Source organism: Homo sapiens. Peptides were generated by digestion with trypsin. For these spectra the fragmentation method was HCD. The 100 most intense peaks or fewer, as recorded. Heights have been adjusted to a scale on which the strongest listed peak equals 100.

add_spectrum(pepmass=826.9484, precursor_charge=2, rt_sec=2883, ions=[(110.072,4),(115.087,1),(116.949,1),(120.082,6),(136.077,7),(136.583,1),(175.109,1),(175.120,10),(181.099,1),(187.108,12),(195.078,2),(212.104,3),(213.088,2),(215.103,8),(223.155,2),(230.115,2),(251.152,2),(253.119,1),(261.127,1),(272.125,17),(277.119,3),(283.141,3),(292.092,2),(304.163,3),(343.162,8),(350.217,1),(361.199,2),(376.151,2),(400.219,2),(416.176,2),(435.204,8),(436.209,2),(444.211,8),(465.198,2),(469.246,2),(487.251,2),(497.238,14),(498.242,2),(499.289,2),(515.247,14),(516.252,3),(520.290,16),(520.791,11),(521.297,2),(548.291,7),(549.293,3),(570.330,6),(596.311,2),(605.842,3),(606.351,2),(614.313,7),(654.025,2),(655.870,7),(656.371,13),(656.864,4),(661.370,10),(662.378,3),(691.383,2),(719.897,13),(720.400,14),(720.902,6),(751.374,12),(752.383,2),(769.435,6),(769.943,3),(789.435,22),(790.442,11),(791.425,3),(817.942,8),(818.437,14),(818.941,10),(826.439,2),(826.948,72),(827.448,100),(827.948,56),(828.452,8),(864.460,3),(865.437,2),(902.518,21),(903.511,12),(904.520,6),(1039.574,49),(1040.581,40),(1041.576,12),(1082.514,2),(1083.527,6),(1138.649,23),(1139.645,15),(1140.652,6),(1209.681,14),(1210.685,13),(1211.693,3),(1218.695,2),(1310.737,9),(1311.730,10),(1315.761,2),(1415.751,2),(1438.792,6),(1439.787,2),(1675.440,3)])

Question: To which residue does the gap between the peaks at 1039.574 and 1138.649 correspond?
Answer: The spacing comes out at 99.075. That corresponds to valine (V), residue mass 99.068.

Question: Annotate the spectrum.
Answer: 175.12 is y1 +R; 304.16 is y2 +E; 435.20 is y3 +M; 548.29 is y4 +I; 661.37 is y5 +L; 789.44 is y6 +Q; 902.52 is y7 +I; 1039.57 is y8 +H; 520.29 is y8²⁺; 1138.65 is y9 +V; 1209.68 is y10 +A; 1310.74 is y11 +T; 655.87 is y11²⁺; 691.38 is y12²⁺ +A; 1438.79 is y13 +G; 719.90 is y13²⁺; 769.44 is y14²⁺ +V; 215.10 is b2 +DV; 272.13 is b3 +G; 343.16 is b4 +A; 444.21 is b5 +T; 515.25 is b6 +A; 614.31 is b7 +V; 751.37 is b8 +H; 864.46 is b9 +I; 1218.70 is b12 +QLI; 497.24 is b6-H2O; 596.31 is b7-H2O; 187.11 is a2; 487.25 is a6; 817.94 is precursor-H2O²⁺; 818.44 is precursor-NH3²⁺; 826.95 is precursor²⁺; 212.10 is int GAT-H2O; 223.16 is int HI-CO; 230.12 is int GAT; 251.15 is int HI; 350.22 is int VHI; 110.07 is imm H; 436.21 is y3 M+1; 498.24 is b6-H2O M+1; 516.25 is b6 M+1; 520.79 is y8²⁺ M+1; 521.30 is y8²⁺ M+2; 549.29 is y4 M+1; 662.38 is y5 M+1; 720.40 is y13²⁺ M+1; 720.90 is y13²⁺ M+2; 752.38 is b8 M+1; 769.94 is y14²⁺ M+1; 790.44 is y6 M+1; 818.94 is precursor-NH3²⁺ M+1; 827.45 is precursor²⁺ M+1; 827.95 is precursor²⁺ M+2; 828.45 is precursor²⁺ M+3; 1040.58 is y8 M+1; 1041.58 is y8 M+2; 1139.65 is y9 M+1; 1140.65 is y9 M+2; 1210.69 is y10 M+1; 1211.69 is y10 M+2; 1311.73 is y11 M+1; 1439.79 is y13 M+1

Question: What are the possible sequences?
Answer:
#1 DVGATAVHIQLIMER (99%)

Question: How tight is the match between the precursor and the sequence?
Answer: Expected m/z 826.9431; deviation +6.5 ppm.

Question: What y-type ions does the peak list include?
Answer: y1, y2, y3, y4, y5, y6, y7, y8, y9, y10, y11, y12, y13 and y14.

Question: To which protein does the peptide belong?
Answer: Dedicator of cytokinesis protein 5 (DOCK5, Q9H7D0), residues 917 to 931.

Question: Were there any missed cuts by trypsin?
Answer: None present.